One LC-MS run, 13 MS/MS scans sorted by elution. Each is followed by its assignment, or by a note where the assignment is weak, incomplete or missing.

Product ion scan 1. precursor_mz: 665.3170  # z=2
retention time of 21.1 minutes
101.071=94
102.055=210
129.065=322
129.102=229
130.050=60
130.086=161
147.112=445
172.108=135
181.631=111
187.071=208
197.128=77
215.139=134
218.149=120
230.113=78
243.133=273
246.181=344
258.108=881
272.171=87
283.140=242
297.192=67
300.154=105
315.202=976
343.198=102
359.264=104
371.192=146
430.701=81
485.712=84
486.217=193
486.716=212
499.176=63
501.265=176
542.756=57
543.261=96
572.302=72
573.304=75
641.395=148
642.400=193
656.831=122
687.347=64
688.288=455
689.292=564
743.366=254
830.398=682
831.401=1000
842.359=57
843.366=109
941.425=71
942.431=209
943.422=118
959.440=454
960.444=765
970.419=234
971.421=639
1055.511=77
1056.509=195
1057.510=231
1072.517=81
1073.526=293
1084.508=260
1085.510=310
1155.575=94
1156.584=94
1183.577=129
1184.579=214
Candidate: AGELESGNAGEPAK (near certain)
Fragment assignments:
101.071=94 <a2>
102.055=210 <immonium E>
129.065=322 <b2>
129.102=229 <y1-H2O>
130.050=60 <unassigned>
130.086=161 <y1-NH3>
147.112=445 <y1>
172.108=135 <unassigned>
181.631=111 <unassigned>
187.071=208 <unassigned>
197.128=77 <unassigned>
215.139=134 <unassigned>
218.149=120 <y2>
230.113=78 <a3>
243.133=273 <unassigned>
246.181=344 <unassigned>
258.108=881 <b3>
272.171=87 <unassigned>
283.140=242 <unassigned>
297.192=67 <y3-H2O>
300.154=105 <internal GEL>
315.202=976 <y3>
343.198=102 <a4>
359.264=104 <unassigned>
371.192=146 <b4>
430.701=81 <unassigned>
485.712=84 <unassigned>
486.217=193 <unassigned>
486.716=212 <unassigned>
499.176=63 <unassigned>
501.265=176 <y5>
542.756=57 <unassigned>
543.261=96 <unassigned>
572.302=72 <y6>
573.304=75 <unassigned>
641.395=148 <unassigned>
642.400=193 <unassigned>
656.831=122 <unassigned>
687.347=64 <unassigned>
688.288=455 <unassigned>
689.292=564 <unassigned>
743.366=254 <y8>
830.398=682 <y9>
831.401=1000 <unassigned>
842.359=57 <unassigned>
843.366=109 <unassigned>
941.425=71 <y10-H2O>
942.431=209 <unassigned>
943.422=118 <unassigned>
959.440=454 <y10>
960.444=765 <unassigned>
970.419=234 <unassigned>
971.421=639 <unassigned>
1055.511=77 <unassigned>
1056.509=195 <unassigned>
1057.510=231 <unassigned>
1072.517=81 <y11>
1073.526=293 <unassigned>
1084.508=260 <unassigned>
1085.510=310 <unassigned>
1155.575=94 <unassigned>
1156.584=94 <unassigned>
1183.577=129 <unassigned>
1184.579=214 <unassigned>

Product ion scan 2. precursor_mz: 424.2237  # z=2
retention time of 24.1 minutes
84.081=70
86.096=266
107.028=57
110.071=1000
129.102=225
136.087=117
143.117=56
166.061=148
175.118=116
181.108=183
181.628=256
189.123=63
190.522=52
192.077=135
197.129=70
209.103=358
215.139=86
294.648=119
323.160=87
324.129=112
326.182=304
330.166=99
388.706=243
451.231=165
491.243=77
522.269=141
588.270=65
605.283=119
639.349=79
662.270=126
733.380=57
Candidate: AHDVVHGL (very likely)
Fragment assignments:
84.081=70 <unassigned>
86.096=266 <immonium L/I>
107.028=57 <unassigned>
110.071=1000 <immonium H>
129.102=225 <unassigned>
136.087=117 <unassigned>
143.117=56 <unassigned>
166.061=148 <unassigned>
175.118=116 <unassigned>
181.108=183 <a2>
181.628=256 <unassigned>
189.123=63 <y2>
190.522=52 <unassigned>
192.077=135 <unassigned>
197.129=70 <unassigned>
209.103=358 <b2>
215.139=86 <unassigned>
294.648=119 <unassigned>
323.160=87 <unassigned>
324.129=112 <b3>
326.182=304 <y3>
330.166=99 <b6++>
388.706=243 <y7++>
451.231=165 <internal HDVV>
491.243=77 <unassigned>
522.269=141 <b5>
588.270=65 <unassigned>
605.283=119 <unassigned>
639.349=79 <y6>
662.270=126 <unassigned>
733.380=57 <unassigned>

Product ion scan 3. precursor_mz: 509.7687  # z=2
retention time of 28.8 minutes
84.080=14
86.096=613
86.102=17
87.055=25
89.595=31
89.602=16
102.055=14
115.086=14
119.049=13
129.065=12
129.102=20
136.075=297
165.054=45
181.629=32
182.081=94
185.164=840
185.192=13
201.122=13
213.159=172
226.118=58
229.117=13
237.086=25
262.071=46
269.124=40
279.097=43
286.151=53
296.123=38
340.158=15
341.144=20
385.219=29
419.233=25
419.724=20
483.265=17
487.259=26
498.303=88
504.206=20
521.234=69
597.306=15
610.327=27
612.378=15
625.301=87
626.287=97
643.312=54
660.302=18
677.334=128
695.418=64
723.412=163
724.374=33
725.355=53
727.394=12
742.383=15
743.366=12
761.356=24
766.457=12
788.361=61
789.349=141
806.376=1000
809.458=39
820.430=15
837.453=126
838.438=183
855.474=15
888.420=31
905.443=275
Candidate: LVERPQNY (near certain)
Fragment assignments:
84.080=14 <unassigned>
86.096=613 <immonium L/I>
86.102=17 <unassigned>
87.055=25 <immonium N>
89.595=31 <unassigned>
89.602=16 <unassigned>
102.055=14 <immonium E>
115.086=14 <unassigned>
119.049=13 <unassigned>
129.065=12 <unassigned>
129.102=20 <unassigned>
136.075=297 <immonium Y>
165.054=45 <unassigned>
181.629=32 <unassigned>
182.081=94 <y1>
185.164=840 <a2>
185.192=13 <unassigned>
201.122=13 <internal VE-CO>
213.159=172 <b2>
226.118=58 <internal PQ>
229.117=13 <internal VE>
237.086=25 <unassigned>
262.071=46 <unassigned>
269.124=40 <unassigned>
279.097=43 <y2-NH3>
286.151=53 <internal ER>
296.123=38 <y2>
340.158=15 <internal PQN>
341.144=20 <unassigned>
385.219=29 <internal VER>
419.233=25 <b7++>
419.724=20 <unassigned>
483.265=17 <unassigned>
487.259=26 <unassigned>
498.303=88 <b4>
504.206=20 <y4-NH3>
521.234=69 <y4>
597.306=15 <unassigned>
610.327=27 <unassigned>
612.378=15 <unassigned>
625.301=87 <unassigned>
626.287=97 <unassigned>
643.312=54 <unassigned>
660.302=18 <y5-NH3>
677.334=128 <y5>
695.418=64 <a6>
723.412=163 <b6>
724.374=33 <unassigned>
725.355=53 <unassigned>
727.394=12 <unassigned>
742.383=15 <unassigned>
743.366=12 <unassigned>
761.356=24 <unassigned>
766.457=12 <unassigned>
788.361=61 <y6-H2O>
789.349=141 <y6-NH3>
806.376=1000 <y6>
809.458=39 <a7>
820.430=15 <b7-NH3>
837.453=126 <b7>
838.438=183 <unassigned>
855.474=15 <unassigned>
888.420=31 <y7-NH3>
905.443=275 <y7>

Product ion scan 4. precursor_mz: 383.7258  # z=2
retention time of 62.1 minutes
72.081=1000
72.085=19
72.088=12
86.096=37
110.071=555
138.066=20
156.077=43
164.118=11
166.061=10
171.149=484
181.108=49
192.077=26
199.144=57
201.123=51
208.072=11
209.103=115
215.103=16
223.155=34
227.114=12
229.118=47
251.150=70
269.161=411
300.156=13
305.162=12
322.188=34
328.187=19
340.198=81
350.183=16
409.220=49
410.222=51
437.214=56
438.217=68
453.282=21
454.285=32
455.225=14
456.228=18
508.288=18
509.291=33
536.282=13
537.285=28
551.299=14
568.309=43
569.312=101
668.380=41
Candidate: VVDLAHL (likely); or VVDIAHL (long shot)
These differ only by I and L, which have the same mass.
Fragment assignments (first sequence):
72.081=1000 <immonium V>
72.085=19 <unassigned>
72.088=12 <unassigned>
86.096=37 <immonium L/I>
110.071=555 <immonium H>
138.066=20 <unassigned>
156.077=43 <unassigned>
164.118=11 <unassigned>
166.061=10 <unassigned>
171.149=484 <a2>
181.108=49 <internal AH-CO>
192.077=26 <unassigned>
199.144=57 <b2>
201.123=51 <internal DL-CO>
208.072=11 <unassigned>
209.103=115 <internal AH>
215.103=16 <internal VD>
223.155=34 <unassigned>
227.114=12 <unassigned>
229.118=47 <internal DL>
251.150=70 <y2-H2O>
269.161=411 <y2>
300.156=13 <internal DLA>
305.162=12 <unassigned>
322.188=34 <y3-H2O>
328.187=19 <internal VDL>
340.198=81 <y3>
350.183=16 <unassigned>
409.220=49 <unassigned>
410.222=51 <unassigned>
437.214=56 <internal DLAH>
438.217=68 <unassigned>
453.282=21 <y4>
454.285=32 <unassigned>
455.225=14 <unassigned>
456.228=18 <unassigned>
508.288=18 <unassigned>
509.291=33 <unassigned>
536.282=13 <unassigned>
537.285=28 <unassigned>
551.299=14 <unassigned>
568.309=43 <y5>
569.312=101 <unassigned>
668.380=41 <unassigned>

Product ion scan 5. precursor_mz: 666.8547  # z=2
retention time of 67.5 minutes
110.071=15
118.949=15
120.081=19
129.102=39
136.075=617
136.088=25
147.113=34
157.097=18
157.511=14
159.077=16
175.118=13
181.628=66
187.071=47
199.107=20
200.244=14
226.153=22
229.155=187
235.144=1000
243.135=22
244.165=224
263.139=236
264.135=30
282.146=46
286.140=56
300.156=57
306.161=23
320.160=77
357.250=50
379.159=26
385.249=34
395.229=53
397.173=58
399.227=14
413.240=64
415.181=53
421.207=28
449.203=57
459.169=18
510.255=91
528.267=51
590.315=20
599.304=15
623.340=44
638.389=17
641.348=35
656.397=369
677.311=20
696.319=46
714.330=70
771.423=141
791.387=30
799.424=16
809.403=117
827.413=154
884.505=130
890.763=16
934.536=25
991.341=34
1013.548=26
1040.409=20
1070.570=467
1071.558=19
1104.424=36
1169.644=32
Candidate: YVGEIDPTTIPK (near certain)
Fragment assignments:
110.071=15 <unassigned>
118.949=15 <unassigned>
120.081=19 <unassigned>
129.102=39 <y1-H2O>
136.075=617 <immonium Y>
136.088=25 <unassigned>
147.113=34 <y1>
157.097=18 <internal VG>
157.511=14 <unassigned>
159.077=16 <internal GE-CO>
175.118=13 <unassigned>
181.628=66 <unassigned>
187.071=47 <internal GE>
199.107=20 <internal PT>
200.244=14 <unassigned>
226.153=22 <y2-H2O>
229.155=187 <unassigned>
235.144=1000 <a2>
243.135=22 <internal EI>
244.165=224 <y2>
263.139=236 <b2>
264.135=30 <unassigned>
282.146=46 <internal GEI-H2O>
286.140=56 <internal VGE>
300.156=57 <internal GEI>
306.161=23 <unassigned>
320.160=77 <b3>
357.250=50 <y3>
379.159=26 <unassigned>
385.249=34 <unassigned>
395.229=53 <unassigned>
397.173=58 <unassigned>
399.227=14 <unassigned>
413.240=64 <internal PTTI>
415.181=53 <internal GEID>
421.207=28 <a4>
449.203=57 <b4>
459.169=18 <unassigned>
510.255=91 <unassigned>
528.267=51 <unassigned>
590.315=20 <unassigned>
599.304=15 <unassigned>
623.340=44 <unassigned>
638.389=17 <y6-H2O>
641.348=35 <unassigned>
656.397=369 <y6>
677.311=20 <b6>
696.319=46 <unassigned>
714.330=70 <unassigned>
771.423=141 <y7>
791.387=30 <unassigned>
799.424=16 <unassigned>
809.403=117 <unassigned>
827.413=154 <unassigned>
884.505=130 <y8>
890.763=16 <unassigned>
934.536=25 <unassigned>
991.341=34 <unassigned>
1013.548=26 <y9>
1040.409=20 <unassigned>
1070.570=467 <y10>
1071.558=19 <unassigned>
1104.424=36 <unassigned>
1169.644=32 <y11>

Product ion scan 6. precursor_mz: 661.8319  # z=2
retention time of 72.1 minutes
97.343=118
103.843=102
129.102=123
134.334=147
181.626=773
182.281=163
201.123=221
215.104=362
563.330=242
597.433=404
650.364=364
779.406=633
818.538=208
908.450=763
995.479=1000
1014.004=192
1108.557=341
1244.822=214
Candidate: VDLSEESAFAVR (near certain)
Fragment assignments:
97.343=118 <unassigned>
103.843=102 <unassigned>
129.102=123 <unassigned>
134.334=147 <unassigned>
181.626=773 <unassigned>
182.281=163 <unassigned>
201.123=221 <internal LS>
215.104=362 <b2>
563.330=242 <y5>
597.433=404 <unassigned>
650.364=364 <y6>
779.406=633 <y7>
818.538=208 <unassigned>
908.450=763 <y8>
995.479=1000 <y9>
1014.004=192 <unassigned>
1108.557=341 <y10>
1244.822=214 <unassigned>

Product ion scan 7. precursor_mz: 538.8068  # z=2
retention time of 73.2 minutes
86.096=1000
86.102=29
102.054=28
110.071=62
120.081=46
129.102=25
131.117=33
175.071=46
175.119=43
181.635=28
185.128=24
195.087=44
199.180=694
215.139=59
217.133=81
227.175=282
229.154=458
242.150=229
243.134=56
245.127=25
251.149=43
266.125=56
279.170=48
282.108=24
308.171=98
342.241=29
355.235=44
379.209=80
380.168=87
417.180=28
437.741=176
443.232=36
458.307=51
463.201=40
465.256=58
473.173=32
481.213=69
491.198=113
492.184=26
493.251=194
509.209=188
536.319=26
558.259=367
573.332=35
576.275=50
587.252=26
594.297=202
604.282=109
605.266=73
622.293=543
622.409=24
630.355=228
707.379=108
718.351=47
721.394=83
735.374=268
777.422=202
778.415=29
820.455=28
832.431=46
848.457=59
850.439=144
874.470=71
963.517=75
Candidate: ILENAGHLPL (near certain)
Fragment assignments:
86.096=1000 <immonium L/I>
86.102=29 <unassigned>
102.054=28 <immonium E>
110.071=62 <immonium H>
120.081=46 <unassigned>
129.102=25 <unassigned>
131.117=33 <unassigned>
175.071=46 <unassigned>
175.119=43 <unassigned>
181.635=28 <unassigned>
185.128=24 <unassigned>
195.087=44 <internal GH>
199.180=694 <a2>
215.139=59 <internal LE-CO>
217.133=81 <unassigned>
227.175=282 <b2>
229.154=458 <y2>
242.150=229 <unassigned>
243.134=56 <internal LE>
245.127=25 <unassigned>
251.149=43 <internal HL>
266.125=56 <internal AGH>
279.170=48 <unassigned>
282.108=24 <unassigned>
308.171=98 <internal GHL>
342.241=29 <y3>
355.235=44 <unassigned>
379.209=80 <internal AGHL>
380.168=87 <internal NAGH>
417.180=28 <unassigned>
437.741=176 <unassigned>
443.232=36 <unassigned>
458.307=51 <unassigned>
463.201=40 <unassigned>
465.256=58 <unassigned>
473.173=32 <unassigned>
481.213=69 <unassigned>
491.198=113 <unassigned>
492.184=26 <unassigned>
493.251=194 <unassigned>
509.209=188 <unassigned>
536.319=26 <y5>
558.259=367 <unassigned>
573.332=35 <unassigned>
576.275=50 <unassigned>
587.252=26 <unassigned>
594.297=202 <unassigned>
604.282=109 <unassigned>
605.266=73 <unassigned>
622.293=543 <unassigned>
622.409=24 <unassigned>
630.355=228 <unassigned>
707.379=108 <a7>
718.351=47 <b7-NH3>
721.394=83 <y7>
735.374=268 <b7>
777.422=202 <unassigned>
778.415=29 <unassigned>
820.455=28 <unassigned>
832.431=46 <y8-H2O>
848.457=59 <b8>
850.439=144 <y8>
874.470=71 <unassigned>
963.517=75 <y9>

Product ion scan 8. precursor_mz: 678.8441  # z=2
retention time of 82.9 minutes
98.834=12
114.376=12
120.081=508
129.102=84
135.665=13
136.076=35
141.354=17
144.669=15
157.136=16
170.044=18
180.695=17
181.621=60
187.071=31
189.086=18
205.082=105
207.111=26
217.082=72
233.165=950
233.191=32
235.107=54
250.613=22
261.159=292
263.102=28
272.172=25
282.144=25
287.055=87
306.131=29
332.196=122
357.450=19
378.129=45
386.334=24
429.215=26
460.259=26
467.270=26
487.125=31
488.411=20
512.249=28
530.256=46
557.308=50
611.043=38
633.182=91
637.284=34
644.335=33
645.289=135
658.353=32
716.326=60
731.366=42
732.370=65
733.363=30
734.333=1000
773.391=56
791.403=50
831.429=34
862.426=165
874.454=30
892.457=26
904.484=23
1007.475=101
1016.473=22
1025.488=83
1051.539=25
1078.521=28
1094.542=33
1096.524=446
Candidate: FIAYKPPSFTDA (near certain)
Fragment assignments:
98.834=12 <unassigned>
114.376=12 <unassigned>
120.081=508 <immonium F>
129.102=84 <unassigned>
135.665=13 <unassigned>
136.076=35 <immonium Y>
141.354=17 <unassigned>
144.669=15 <unassigned>
157.136=16 <unassigned>
170.044=18 <unassigned>
180.695=17 <unassigned>
181.621=60 <unassigned>
187.071=31 <y2-H2O>
189.086=18 <internal TD-CO>
205.082=105 <y2>
207.111=26 <internal AY-CO>
217.082=72 <internal TD>
233.165=950 <a2>
233.191=32 <unassigned>
235.107=54 <internal AY>
250.613=22 <unassigned>
261.159=292 <b2>
263.102=28 <unassigned>
272.172=25 <unassigned>
282.144=25 <internal PPS>
287.055=87 <unassigned>
306.131=29 <y3>
332.196=122 <b3>
357.450=19 <unassigned>
378.129=45 <unassigned>
386.334=24 <unassigned>
429.215=26 <internal PPSF>
460.259=26 <unassigned>
467.270=26 <unassigned>
487.125=31 <unassigned>
488.411=20 <unassigned>
512.249=28 <unassigned>
530.256=46 <internal PPSFT>
557.308=50 <unassigned>
611.043=38 <unassigned>
633.182=91 <unassigned>
637.284=34 <y6>
644.335=33 <unassigned>
645.289=135 <internal PPSFTD>
658.353=32 <unassigned>
716.326=60 <y7-H2O>
731.366=42 <unassigned>
732.370=65 <unassigned>
733.363=30 <unassigned>
734.333=1000 <y7>
773.391=56 <unassigned>
791.403=50 <unassigned>
831.429=34 <unassigned>
862.426=165 <y8>
874.454=30 <unassigned>
892.457=26 <unassigned>
904.484=23 <b8>
1007.475=101 <y9-H2O>
1016.473=22 <unassigned>
1025.488=83 <y9>
1051.539=25 <unassigned>
1078.521=28 <y10-H2O>
1094.542=33 <unassigned>
1096.524=446 <y10>

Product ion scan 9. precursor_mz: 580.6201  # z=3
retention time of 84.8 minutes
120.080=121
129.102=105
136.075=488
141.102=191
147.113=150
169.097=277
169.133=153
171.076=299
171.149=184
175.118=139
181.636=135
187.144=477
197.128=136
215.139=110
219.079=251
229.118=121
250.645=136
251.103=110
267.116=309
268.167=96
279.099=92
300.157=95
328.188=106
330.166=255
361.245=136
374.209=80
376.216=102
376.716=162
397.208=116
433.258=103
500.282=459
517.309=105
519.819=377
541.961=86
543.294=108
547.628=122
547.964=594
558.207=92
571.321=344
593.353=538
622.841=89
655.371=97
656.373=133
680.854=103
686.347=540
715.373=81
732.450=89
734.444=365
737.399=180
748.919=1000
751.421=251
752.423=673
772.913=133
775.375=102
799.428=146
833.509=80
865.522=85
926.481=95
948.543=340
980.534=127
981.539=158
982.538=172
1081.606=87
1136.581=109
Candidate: VVEESFSYLDAPVER (very likely)
Fragment assignments:
120.080=121 <immonium F>
129.102=105 <unassigned>
136.075=488 <immonium Y>
141.102=191 <unassigned>
147.113=150 <unassigned>
169.097=277 <unassigned>
169.133=153 <unassigned>
171.076=299 <unassigned>
171.149=184 <a2>
175.118=139 <y1>
181.636=135 <unassigned>
187.144=477 <unassigned>
197.128=136 <unassigned>
215.139=110 <unassigned>
219.079=251 <unassigned>
229.118=121 <unassigned>
250.645=136 <y4++>
251.103=110 <unassigned>
267.116=309 <unassigned>
268.167=96 <internal APV>
279.099=92 <unassigned>
300.157=95 <internal LDA>
328.188=106 <b3>
330.166=255 <unassigned>
361.245=136 <unassigned>
374.209=80 <unassigned>
376.216=102 <unassigned>
376.716=162 <unassigned>
397.208=116 <internal LDAP>
433.258=103 <unassigned>
500.282=459 <y4>
517.309=105 <unassigned>
519.819=377 <unassigned>
541.961=86 <unassigned>
543.294=108 <unassigned>
547.628=122 <unassigned>
547.964=594 <unassigned>
558.207=92 <unassigned>
571.321=344 <y5>
593.353=538 <unassigned>
622.841=89 <unassigned>
655.371=97 <unassigned>
656.373=133 <unassigned>
680.854=103 <unassigned>
686.347=540 <y6>
715.373=81 <unassigned>
732.450=89 <unassigned>
734.444=365 <unassigned>
737.399=180 <unassigned>
748.919=1000 <unassigned>
751.421=251 <unassigned>
752.423=673 <unassigned>
772.913=133 <unassigned>
775.375=102 <unassigned>
799.428=146 <y7>
833.509=80 <unassigned>
865.522=85 <unassigned>
926.481=95 <unassigned>
948.543=340 <unassigned>
980.534=127 <unassigned>
981.539=158 <unassigned>
982.538=172 <unassigned>
1081.606=87 <unassigned>
1136.581=109 <unassigned>

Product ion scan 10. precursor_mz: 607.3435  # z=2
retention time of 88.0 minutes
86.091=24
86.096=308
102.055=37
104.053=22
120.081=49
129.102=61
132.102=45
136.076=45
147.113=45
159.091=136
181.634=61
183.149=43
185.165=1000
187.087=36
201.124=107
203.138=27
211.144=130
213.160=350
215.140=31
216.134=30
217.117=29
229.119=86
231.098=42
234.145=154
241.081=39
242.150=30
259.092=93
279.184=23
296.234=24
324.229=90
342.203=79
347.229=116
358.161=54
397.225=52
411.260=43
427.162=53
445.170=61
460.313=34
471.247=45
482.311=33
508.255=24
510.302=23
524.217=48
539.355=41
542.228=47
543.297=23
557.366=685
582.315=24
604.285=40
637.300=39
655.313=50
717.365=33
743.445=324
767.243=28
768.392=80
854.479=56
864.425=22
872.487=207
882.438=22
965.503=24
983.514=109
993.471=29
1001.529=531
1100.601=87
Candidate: LVEEWPLISK (near certain)
Fragment assignments:
86.091=24 <unassigned>
86.096=308 <immonium L/I>
102.055=37 <immonium E>
104.053=22 <unassigned>
120.081=49 <unassigned>
129.102=61 <y1-H2O>
132.102=45 <unassigned>
136.076=45 <unassigned>
147.113=45 <y1>
159.091=136 <immonium W>
181.634=61 <unassigned>
183.149=43 <internal PL-CO>
185.165=1000 <a2>
187.087=36 <unassigned>
201.124=107 <internal IS>
203.138=27 <unassigned>
211.144=130 <internal PL>
213.160=350 <b2>
215.140=31 <unassigned>
216.134=30 <y2-H2O>
217.117=29 <y2-NH3>
229.119=86 <internal VE>
231.098=42 <internal EE-CO>
234.145=154 <y2>
241.081=39 <internal EE-H2O>
242.150=30 <unassigned>
259.092=93 <internal EE>
279.184=23 <y5++>
296.234=24 <unassigned>
324.229=90 <internal PLI>
342.203=79 <b3>
347.229=116 <y3>
358.161=54 <internal VEE>
397.225=52 <internal WPL>
411.260=43 <internal PLIS>
427.162=53 <internal EEW-H2O>
445.170=61 <internal EEW>
460.313=34 <y4>
471.247=45 <b4>
482.311=33 <unassigned>
508.255=24 <unassigned>
510.302=23 <unassigned>
524.217=48 <unassigned>
539.355=41 <y5-H2O>
542.228=47 <internal EEWP>
543.297=23 <unassigned>
557.366=685 <y5>
582.315=24 <unassigned>
604.285=40 <unassigned>
637.300=39 <unassigned>
655.313=50 <unassigned>
717.365=33 <unassigned>
743.445=324 <y6>
767.243=28 <unassigned>
768.392=80 <unassigned>
854.479=56 <y7-H2O>
864.425=22 <unassigned>
872.487=207 <y7>
882.438=22 <unassigned>
965.503=24 <unassigned>
983.514=109 <y8-H2O>
993.471=29 <unassigned>
1001.529=531 <y8>
1100.601=87 <y9>

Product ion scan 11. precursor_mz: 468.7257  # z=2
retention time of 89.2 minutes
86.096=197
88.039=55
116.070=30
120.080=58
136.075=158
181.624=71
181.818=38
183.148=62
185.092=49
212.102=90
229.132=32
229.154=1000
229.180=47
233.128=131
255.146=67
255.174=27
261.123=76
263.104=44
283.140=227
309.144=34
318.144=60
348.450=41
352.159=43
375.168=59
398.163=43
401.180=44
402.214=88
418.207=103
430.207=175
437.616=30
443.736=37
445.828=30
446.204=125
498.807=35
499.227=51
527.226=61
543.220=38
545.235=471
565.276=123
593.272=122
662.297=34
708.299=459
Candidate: YPGGAFDPL (near certain)
Fragment assignments:
86.096=197 <immonium L/I>
88.039=55 <immonium D>
116.070=30 <unassigned>
120.080=58 <immonium F>
136.075=158 <immonium Y>
181.624=71 <unassigned>
181.818=38 <unassigned>
183.148=62 <unassigned>
185.092=49 <unassigned>
212.102=90 <internal PGG>
229.132=32 <unassigned>
229.154=1000 <y2>
229.180=47 <unassigned>
233.128=131 <a2>
255.146=67 <unassigned>
255.174=27 <unassigned>
261.123=76 <b2>
263.104=44 <internal FD>
283.140=227 <internal PGGA>
309.144=34 <unassigned>
318.144=60 <b3>
348.450=41 <unassigned>
352.159=43 <unassigned>
375.168=59 <b4>
398.163=43 <unassigned>
401.180=44 <unassigned>
402.214=88 <unassigned>
418.207=103 <a5>
430.207=175 <internal PGGAF>
437.616=30 <unassigned>
443.736=37 <unassigned>
445.828=30 <unassigned>
446.204=125 <b5>
498.807=35 <unassigned>
499.227=51 <unassigned>
527.226=61 <unassigned>
543.220=38 <unassigned>
545.235=471 <internal PGGAFD>
565.276=123 <a6>
593.272=122 <b6>
662.297=34 <unassigned>
708.299=459 <b7>

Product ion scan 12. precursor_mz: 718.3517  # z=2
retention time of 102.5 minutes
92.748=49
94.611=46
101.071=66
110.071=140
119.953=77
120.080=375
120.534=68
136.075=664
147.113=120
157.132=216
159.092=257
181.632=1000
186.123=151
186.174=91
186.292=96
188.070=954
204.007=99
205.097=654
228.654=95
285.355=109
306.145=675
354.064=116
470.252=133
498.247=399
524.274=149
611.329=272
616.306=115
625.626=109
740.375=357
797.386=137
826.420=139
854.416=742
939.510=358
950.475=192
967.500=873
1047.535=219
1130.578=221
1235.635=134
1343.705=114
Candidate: NVFHLEGGIYTW (near certain)
Fragment assignments:
92.748=49 <unassigned>
94.611=46 <unassigned>
101.071=66 <unassigned>
110.071=140 <immonium H>
119.953=77 <unassigned>
120.080=375 <immonium F>
120.534=68 <unassigned>
136.075=664 <immonium Y>
147.113=120 <unassigned>
157.132=216 <unassigned>
159.092=257 <immonium W>
181.632=1000 <unassigned>
186.123=151 <a2>
186.174=91 <unassigned>
186.292=96 <unassigned>
188.070=954 <unassigned>
204.007=99 <unassigned>
205.097=654 <y1>
228.654=95 <unassigned>
285.355=109 <unassigned>
306.145=675 <y2>
354.064=116 <unassigned>
470.252=133 <a4>
498.247=399 <b4>
524.274=149 <unassigned>
611.329=272 <b5>
616.306=115 <b11++>
625.626=109 <unassigned>
740.375=357 <b6>
797.386=137 <b7>
826.420=139 <a8>
854.416=742 <b8>
939.510=358 <a9>
950.475=192 <b9-NH3>
967.500=873 <b9>
1047.535=219 <unassigned>
1130.578=221 <unassigned>
1235.635=134 <unassigned>
1343.705=114 <unassigned>

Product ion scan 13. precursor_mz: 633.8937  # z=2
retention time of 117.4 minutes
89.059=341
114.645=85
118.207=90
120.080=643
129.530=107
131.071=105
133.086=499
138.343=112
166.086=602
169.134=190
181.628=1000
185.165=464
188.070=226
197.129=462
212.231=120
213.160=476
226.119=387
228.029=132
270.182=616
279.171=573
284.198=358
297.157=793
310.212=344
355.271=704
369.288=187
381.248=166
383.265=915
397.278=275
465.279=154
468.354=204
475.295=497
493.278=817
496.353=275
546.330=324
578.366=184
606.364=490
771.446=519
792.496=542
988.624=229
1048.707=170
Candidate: VLGIIPQAPVLF (near certain)
Fragment assignments:
89.059=341 <unassigned>
114.645=85 <unassigned>
118.207=90 <unassigned>
120.080=643 <immonium F>
129.530=107 <unassigned>
131.071=105 <unassigned>
133.086=499 <unassigned>
138.343=112 <unassigned>
166.086=602 <y1>
169.134=190 <internal PV-CO>
181.628=1000 <unassigned>
185.165=464 <a2>
188.070=226 <unassigned>
197.129=462 <internal PV>
212.231=120 <unassigned>
213.160=476 <b2>
226.119=387 <internal PQ>
228.029=132 <unassigned>
270.182=616 <b3>
279.171=573 <y2>
284.198=358 <internal LGI>
297.157=793 <internal PQA>
310.212=344 <internal PVL>
355.271=704 <a4>
369.288=187 <unassigned>
381.248=166 <internal GIIP>
383.265=915 <b4>
397.278=275 <unassigned>
465.279=154 <unassigned>
468.354=204 <a5>
475.295=497 <y4>
493.278=817 <internal PQAPV>
496.353=275 <b5>
546.330=324 <y5>
578.366=184 <unassigned>
606.364=490 <internal PQAPVL>
771.446=519 <y7>
792.496=542 <b8>
988.624=229 <b10>
1048.707=170 <unassigned>

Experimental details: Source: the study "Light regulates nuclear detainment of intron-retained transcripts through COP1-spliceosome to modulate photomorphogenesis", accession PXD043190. In terms of species, the sample is from Arabidopsis thaliana. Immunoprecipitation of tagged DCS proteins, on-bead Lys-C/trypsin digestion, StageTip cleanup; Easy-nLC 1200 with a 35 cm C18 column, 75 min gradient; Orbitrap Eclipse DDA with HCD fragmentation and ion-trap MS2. The sample: genotype: DCS2 overexpression (YFP tag); treatment: immunoprecipitation bait DCS2 (YFP tag). The protease used was trypsin. The experiment used HCD for fragmentation.